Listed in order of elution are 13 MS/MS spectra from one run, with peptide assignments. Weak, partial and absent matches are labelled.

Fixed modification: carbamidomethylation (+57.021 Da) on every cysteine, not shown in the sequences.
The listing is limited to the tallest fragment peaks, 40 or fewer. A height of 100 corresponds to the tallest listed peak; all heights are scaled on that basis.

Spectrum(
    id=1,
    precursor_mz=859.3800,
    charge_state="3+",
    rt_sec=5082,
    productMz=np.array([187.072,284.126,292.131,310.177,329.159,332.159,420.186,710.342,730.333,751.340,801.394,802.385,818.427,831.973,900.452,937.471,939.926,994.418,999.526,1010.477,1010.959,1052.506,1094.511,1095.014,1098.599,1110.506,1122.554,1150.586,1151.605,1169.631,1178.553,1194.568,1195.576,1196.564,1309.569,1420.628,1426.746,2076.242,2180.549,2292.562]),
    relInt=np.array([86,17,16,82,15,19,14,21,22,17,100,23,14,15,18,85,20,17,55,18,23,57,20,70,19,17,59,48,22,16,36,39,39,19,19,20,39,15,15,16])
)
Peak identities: 187.07 = b2, 937.47 = y7, 310.18 = y2, 1052.51 = y8, 1195.58 = y10+i, 1194.57 = y10, 710.34 = y5, 1094.51 = y18²⁺, 1420.63 = y12-NH3, 332.16 = int PAY, 751.34 = int PAYQQY, 284.13 = int DPA, 420.19 = int YQQ
Proposed sequence: GESDPAYQQYQDAAN[+0.9840]NLREDYK, probability 0.85
Chemical formula: C109H158N30O43
Mass error: +3.2 ppm
Taxon: Homo sapiens

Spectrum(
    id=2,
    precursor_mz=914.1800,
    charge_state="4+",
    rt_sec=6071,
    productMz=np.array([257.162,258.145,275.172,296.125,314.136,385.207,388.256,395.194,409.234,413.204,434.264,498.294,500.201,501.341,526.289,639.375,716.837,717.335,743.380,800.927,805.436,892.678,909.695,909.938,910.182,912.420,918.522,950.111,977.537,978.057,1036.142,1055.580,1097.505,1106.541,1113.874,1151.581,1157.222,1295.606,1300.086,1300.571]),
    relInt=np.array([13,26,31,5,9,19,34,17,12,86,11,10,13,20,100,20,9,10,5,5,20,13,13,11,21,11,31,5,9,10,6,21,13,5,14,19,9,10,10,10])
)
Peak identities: 918.52 = y8, 1055.58 = y9, 910.18 = precursor-NH3⁴⁺+2i, 805.44 = y7, 1113.87 = y29³⁺, 500.20 = b5, 909.70 = precursor-NH3⁴⁺, 912.42 = b24³⁺, 434.26 = y4, 909.94 = precursor-NH3⁴⁺+i, 1295.61 = b12, 717.34 = y18³⁺, 314.14 = b3, 716.84 = b13²⁺, 1036.14 = b27³⁺, 296.13 = b3-H2O, 950.11 = b25³⁺, 743.38 = y13²⁺
Proposed sequence: SPEGEQEDRPGLHAYEKEDSDEVHLEELSLSK at M+1, probability 0.90
Chemical formula: C154H238N42O61
Taxon: Homo sapiens

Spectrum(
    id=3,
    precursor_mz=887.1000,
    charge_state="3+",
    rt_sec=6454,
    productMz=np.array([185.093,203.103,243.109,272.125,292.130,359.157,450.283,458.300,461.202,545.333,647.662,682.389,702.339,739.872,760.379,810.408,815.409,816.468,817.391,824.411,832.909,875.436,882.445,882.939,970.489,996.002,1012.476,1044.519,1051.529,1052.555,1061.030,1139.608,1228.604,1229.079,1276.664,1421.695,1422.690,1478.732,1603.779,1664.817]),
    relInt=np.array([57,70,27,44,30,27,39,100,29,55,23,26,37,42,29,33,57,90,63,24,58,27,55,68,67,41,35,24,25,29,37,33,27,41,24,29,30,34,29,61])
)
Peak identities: 458.30 = y4, 203.10 = b2, 882.94 = y15²⁺+i, 1664.82 = y14, 832.91 = y14²⁺, 185.09 = b2-H2O, 882.45 = y15²⁺, 545.33 = y5, 272.13 = b3-H2O, 739.87 = y13²⁺, 996.00 = y17²⁺, 1478.73 = y13, 1139.61 = y10, 292.13 = int YQ, 359.16 = b4-H2O, 243.11 = int QN, 1228.60 = y21²⁺, 682.39 = y6, 1051.53 = y18-NH3²⁺, 1276.66 = y11, 824.41 = y14-NH3²⁺
Proposed sequence: TTSSYQNLVWSDHSQELHSPTLK at M+1, probability 0.90
Chemical formula: C116H176N32O40
Taxon: Homo sapiens

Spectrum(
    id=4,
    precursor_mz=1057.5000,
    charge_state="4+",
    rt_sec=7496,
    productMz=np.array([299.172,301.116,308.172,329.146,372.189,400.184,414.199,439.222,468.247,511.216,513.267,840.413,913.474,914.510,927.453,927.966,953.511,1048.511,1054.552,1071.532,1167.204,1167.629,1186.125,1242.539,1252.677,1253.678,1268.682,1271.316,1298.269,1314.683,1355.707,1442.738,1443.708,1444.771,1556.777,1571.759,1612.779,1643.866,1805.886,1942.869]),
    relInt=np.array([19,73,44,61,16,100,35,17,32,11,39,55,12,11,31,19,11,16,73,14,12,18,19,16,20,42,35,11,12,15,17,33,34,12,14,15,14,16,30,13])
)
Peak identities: 400.18 = b4, 1054.55 = y9, 301.12 = int DNA, 329.15 = b3, 840.41 = y7, 513.27 = b5, 414.20 = int DNAL, 1268.68 = y11, 1442.74 = y13, 468.25 = y8-H2O²⁺, 299.17 = int NAL, 1167.63 = y10, 439.22 = y3, 1355.71 = y12, 372.19 = a4
Proposed sequence: VDNALQSGNSQESVTEQDSKDSTYSLSSTLTLSKADYEK at M+1, probability 0.35 or VDNALQSGN[+0.9840]SQESVTEQDSKDSTYSLSSTLTLSKADYEK, probability 0.15 or VDNALQ[+0.9840]SGNSQESVTEQDSKDSTYSLSSTLTLSKADYEK, probability 0.15 or VDNALQSGNSQ[+0.9840]ESVTEQDSKDSTYSLSSTLTLSKADYEK, probability 0.10

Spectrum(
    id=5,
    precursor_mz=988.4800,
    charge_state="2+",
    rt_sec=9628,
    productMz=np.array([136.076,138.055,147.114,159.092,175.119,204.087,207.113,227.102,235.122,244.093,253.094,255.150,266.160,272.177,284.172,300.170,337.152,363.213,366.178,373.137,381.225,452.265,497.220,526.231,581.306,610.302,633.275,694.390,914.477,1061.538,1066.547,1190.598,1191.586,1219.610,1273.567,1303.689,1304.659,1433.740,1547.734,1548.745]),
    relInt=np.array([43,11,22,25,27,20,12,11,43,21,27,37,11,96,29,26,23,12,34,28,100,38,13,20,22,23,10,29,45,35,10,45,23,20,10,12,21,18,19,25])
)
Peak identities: 381.23 = y3, 272.18 = a2, 914.48 = y8, 1190.60 = y10, 136.08 = immonium Y, 235.12 = int PH, 452.27 = y4, 1061.54 = y9, 694.39 = y6, 284.17 = y2, 373.14 = int QDE, 300.17 = b2, 1548.75 = y13+i, 159.09 = immonium W, 147.11 = y1, 581.31 = y5, 244.09 = int QD, 526.23 = b4-NH3, 1547.73 = y13, 363.21 = y3-H2O, 1303.69 = y11, 266.16 = y2-H2O
Proposed sequence: WIQDEIEFGYIEAPHK at M+1, probability 0.50 or WIQ[+0.9840]DEIEFGYIEAPHK, probability 0.40
Taxon: Homo sapiens

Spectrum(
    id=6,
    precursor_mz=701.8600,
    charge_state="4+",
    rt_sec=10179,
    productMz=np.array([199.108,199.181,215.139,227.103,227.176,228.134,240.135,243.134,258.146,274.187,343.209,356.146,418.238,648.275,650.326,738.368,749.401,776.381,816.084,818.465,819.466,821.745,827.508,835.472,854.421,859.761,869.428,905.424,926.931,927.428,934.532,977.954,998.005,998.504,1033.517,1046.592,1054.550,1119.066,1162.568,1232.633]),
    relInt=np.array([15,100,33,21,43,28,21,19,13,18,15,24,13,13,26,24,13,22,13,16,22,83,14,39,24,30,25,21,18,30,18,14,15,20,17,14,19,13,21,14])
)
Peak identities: 199.18 = a2, 821.75 = y20³⁺, 227.18 = b2, 215.14 = int EI-CO, 869.43 = y14²⁺, 356.15 = int PEE, 738.37 = y12²⁺, 776.38 = y6, 905.42 = y7, 1162.57 = y9, 227.10 = int PE, 998.50 = y16²⁺+i, 243.13 = int EI, 1054.55 = y17²⁺, 1033.52 = y8, 199.11 = int PE-CO, 998.01 = y16²⁺, 1119.07 = y18²⁺, 258.15 = y2-H2O
Proposed sequence: ILN[+0.9840]PEEIEKYVAEIEKEKEENEK, probability 0.90 or ILNPEEIEKYVAEIEKEKEENEK at M+1, probability 0.05
Chemical formula: C123H198N28O46
Mass error: +3.3 ppm
Taxon: Homo sapiens

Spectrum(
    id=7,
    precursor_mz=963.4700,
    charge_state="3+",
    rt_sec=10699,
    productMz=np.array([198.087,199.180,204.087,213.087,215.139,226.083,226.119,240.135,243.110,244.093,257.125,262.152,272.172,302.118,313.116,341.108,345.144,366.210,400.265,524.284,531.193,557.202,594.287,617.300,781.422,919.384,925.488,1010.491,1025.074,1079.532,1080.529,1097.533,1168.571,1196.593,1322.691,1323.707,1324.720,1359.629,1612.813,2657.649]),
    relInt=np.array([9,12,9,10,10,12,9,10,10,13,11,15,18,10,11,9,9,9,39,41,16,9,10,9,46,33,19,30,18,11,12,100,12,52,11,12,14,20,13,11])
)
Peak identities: 1097.53 = y10, 1196.59 = y11, 781.42 = y7, 524.28 = y4, 1010.49 = y9, 925.49 = b10-NH3, 262.15 = y2, 244.09 = int DQ, 257.13 = int QQ, 1079.53 = y20²⁺, 345.14 = int TDQ
Proposed sequence: GPSGLGFNIVGGTDQQYVSNDSGIYVSR at M+1, probability 0.80

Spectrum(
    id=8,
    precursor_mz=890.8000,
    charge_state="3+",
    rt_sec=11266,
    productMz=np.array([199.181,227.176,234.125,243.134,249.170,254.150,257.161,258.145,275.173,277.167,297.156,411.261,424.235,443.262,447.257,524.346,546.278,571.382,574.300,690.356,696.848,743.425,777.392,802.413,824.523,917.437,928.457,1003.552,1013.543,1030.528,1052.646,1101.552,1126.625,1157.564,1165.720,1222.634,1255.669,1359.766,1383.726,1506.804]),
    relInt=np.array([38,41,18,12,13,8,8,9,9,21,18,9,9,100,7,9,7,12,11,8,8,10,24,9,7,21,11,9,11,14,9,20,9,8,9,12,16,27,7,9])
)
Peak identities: 443.26 = y4, 227.18 = b2, 199.18 = a2, 917.44 = y8, 1101.55 = y10, 297.16 = int PAQ, 1255.67 = b10, 1030.53 = y9, 243.13 = int IE, 574.30 = y5, 1013.54 = b8, 275.17 = y2, 1126.63 = b9, 258.15 = y2-NH3, 802.41 = y7, 257.16 = y2-H2O, 1383.73 = b11
Proposed sequence: LLIEMEQRLEQGQAIDDLMPAQK at M+1, probability 0.90
Chemical formula: C114H193N31O38S2
Taxon: Homo sapiens

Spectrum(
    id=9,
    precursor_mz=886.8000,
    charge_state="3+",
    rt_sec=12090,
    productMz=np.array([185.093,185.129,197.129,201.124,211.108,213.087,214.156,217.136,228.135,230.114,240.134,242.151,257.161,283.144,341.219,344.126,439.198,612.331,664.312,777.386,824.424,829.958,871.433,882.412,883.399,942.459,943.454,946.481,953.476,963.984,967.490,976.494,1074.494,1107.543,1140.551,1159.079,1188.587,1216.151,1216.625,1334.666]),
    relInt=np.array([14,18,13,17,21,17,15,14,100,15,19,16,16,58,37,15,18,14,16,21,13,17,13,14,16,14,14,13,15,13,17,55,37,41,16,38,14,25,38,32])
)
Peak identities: 228.14 = b2, 976.49 = y8, 1107.54 = y9, 1159.08 = y20²⁺, 341.22 = b3, 1334.67 = y11, 777.39 = y6, 211.11 = b2-NH3, 185.13 = int IA, 664.31 = y5, 242.15 = int QI, 214.16 = int QI-CO, 612.33 = b6
Proposed sequence: VQIAEAINLQDKNLMAQLQETMR at M+1, probability 0.85
Chemical formula: C112H193N33O37S2
Taxon: Homo sapiens

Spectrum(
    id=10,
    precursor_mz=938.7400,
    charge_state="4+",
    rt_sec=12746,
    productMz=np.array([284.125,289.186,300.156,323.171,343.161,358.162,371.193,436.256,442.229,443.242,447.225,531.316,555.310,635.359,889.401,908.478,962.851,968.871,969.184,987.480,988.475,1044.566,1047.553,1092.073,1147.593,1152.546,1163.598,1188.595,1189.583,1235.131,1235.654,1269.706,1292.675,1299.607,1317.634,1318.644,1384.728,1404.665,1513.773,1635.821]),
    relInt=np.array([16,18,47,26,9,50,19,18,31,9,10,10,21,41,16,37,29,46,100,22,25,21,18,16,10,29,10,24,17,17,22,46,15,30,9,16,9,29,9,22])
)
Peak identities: 358.16 = int LED, 300.16 = b3, 1269.71 = y12, 635.36 = y12²⁺, 442.23 = b5, 1152.55 = b11-NH3, 323.17 = int PPQ, 1044.57 = y10, 555.31 = b6, 371.19 = b4, 289.19 = y3, 436.26 = int PPQI, 1235.13 = y23²⁺, 1092.07 = y20²⁺, 1147.59 = y21-NH3²⁺, 531.32 = y5, 1384.73 = y13, 1513.77 = y14
Proposed sequence: AEVAAIYEPPQIGTQNSLELLEDPKAEVVDEIAAK at M+1, probability 0.75 or AEVAAIYEPPQ[+0.9840]IGTQNSLELLEDPKAEVVDEIAAK, probability 0.10
Taxon: Homo sapiens

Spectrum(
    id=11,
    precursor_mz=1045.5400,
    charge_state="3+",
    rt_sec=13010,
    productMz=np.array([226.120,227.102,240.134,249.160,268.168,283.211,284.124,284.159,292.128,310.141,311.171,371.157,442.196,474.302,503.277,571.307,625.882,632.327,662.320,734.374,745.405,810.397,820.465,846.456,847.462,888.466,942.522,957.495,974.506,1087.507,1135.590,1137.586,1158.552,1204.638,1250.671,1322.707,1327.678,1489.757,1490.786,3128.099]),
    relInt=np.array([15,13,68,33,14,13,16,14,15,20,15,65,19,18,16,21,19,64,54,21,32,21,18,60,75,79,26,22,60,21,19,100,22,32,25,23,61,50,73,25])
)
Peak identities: 1137.59 = y9, 847.46 = b7, 240.13 = int APA, 371.16 = int PSAD, 632.33 = y5, 974.51 = y8, 846.46 = y7, 249.16 = a2, 745.41 = y6, 942.52 = b8-H2O, 1250.67 = y10, 957.50 = y8-NH3, 734.37 = b6, 1135.59 = b21-H2O²⁺, 442.20 = int PSADA, 284.12 = int DAP, 503.28 = y4, 292.13 = int YQ, 311.17 = int APAA, 227.10 = int EP
Proposed sequence: YIKDDVILNEPSADAPAALYQTIEENIK at M+1, probability 0.85
Chemical formula: C140H221N33O48
Taxon: Homo sapiens

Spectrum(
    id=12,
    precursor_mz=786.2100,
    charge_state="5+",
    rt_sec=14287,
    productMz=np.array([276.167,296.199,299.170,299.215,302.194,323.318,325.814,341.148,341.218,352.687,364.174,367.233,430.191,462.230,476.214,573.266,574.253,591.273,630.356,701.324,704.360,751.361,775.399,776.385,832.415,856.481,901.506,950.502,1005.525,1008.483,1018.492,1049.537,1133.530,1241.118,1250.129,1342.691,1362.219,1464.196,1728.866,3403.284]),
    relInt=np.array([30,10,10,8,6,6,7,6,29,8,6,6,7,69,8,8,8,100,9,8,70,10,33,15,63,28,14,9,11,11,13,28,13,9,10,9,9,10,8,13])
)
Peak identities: 591.27 = y5, 704.36 = y6, 462.23 = y4, 832.42 = y8, 775.40 = y7, 276.17 = y2, 341.22 = b3, 1133.53 = y10, 1018.49 = y9, 299.17 = int NLA, 574.25 = y5-NH3, 573.27 = y5-H2O, 352.69 = y6²⁺, 341.15 = int PEN
Proposed sequence: LNLAFIANLFNRYPALHKPENQDIDWGALEGETR at M+1, probability 0.80

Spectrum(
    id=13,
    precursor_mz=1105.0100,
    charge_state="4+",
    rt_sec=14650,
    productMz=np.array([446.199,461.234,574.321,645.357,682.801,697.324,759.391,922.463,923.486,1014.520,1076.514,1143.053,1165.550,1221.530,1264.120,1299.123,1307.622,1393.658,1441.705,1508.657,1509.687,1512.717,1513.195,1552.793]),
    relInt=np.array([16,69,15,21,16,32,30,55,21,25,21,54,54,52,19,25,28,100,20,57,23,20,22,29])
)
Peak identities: 1393.66 = y12, 461.23 = y4, 1508.66 = y13, 922.46 = y8, 1143.05 = b20²⁺, 1165.55 = y10, 697.32 = y12²⁺, 759.39 = y7, 1307.62 = b23²⁺, 1299.12 = b23-NH3²⁺, 645.36 = y6, 1264.12 = b22²⁺, 574.32 = y5
Proposed sequence: KKEFEELIDSNHDGIVTAEELESYMDPMNEYNALNEAK at M+1, probability 0.85 or KKEFEELIDSN[+0.9840]HDGIVTAEELESYMDPMNEYNALNEAK, probability 0.05
Chemical formula: C190H291N47O70S2
Taxon: Homo sapiens

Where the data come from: organism=Homo sapiens. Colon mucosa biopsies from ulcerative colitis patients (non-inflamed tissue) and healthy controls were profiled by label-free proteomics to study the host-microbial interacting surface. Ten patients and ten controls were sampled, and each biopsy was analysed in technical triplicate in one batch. The protease here was trypsin. Ions fragmented via HCD.